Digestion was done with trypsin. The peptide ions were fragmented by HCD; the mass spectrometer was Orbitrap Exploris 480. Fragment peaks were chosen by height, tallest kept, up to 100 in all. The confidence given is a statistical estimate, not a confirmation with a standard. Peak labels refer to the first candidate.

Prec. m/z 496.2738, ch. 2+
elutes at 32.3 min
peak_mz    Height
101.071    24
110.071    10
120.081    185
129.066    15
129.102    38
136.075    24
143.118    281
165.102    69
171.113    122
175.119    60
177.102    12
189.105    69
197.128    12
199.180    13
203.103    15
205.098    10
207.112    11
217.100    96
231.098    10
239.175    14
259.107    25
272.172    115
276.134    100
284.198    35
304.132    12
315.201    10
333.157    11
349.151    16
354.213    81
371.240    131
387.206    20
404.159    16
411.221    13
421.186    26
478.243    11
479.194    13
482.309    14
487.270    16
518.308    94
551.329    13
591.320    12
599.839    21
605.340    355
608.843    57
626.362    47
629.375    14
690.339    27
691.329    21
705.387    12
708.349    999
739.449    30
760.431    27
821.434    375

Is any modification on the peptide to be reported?
No reportable modification.

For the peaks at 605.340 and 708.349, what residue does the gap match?
gap=103.009; residue=cysteine (C); residue mass=103.009

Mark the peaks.
175.119: y1, 371.240: y3, 518.308: y4, 605.340: y5, 708.349: y6, 821.434: y7, 411.221: y7²⁺, 171.113: b2, 284.198: b3, 387.206: b4, 354.213: y3-NH3, 690.339: y6-H2O, 691.329: y6-NH3, 143.118: a2, 487.270: parent-H2O²⁺, 189.105: internal-IC-CO, 197.128: internal-PV, 217.100: internal-IC, 304.132: internal-ICS, 120.081: immonium F

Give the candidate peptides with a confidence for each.
GLICSFPVR
Reliability: 99%
Next best: none

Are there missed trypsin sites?
None present.

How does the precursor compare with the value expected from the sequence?
That is an error of +1.0 ppm, since the calculated m/z is 496.2733.

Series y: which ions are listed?
y1, y3, y4, y5, y6 and y7.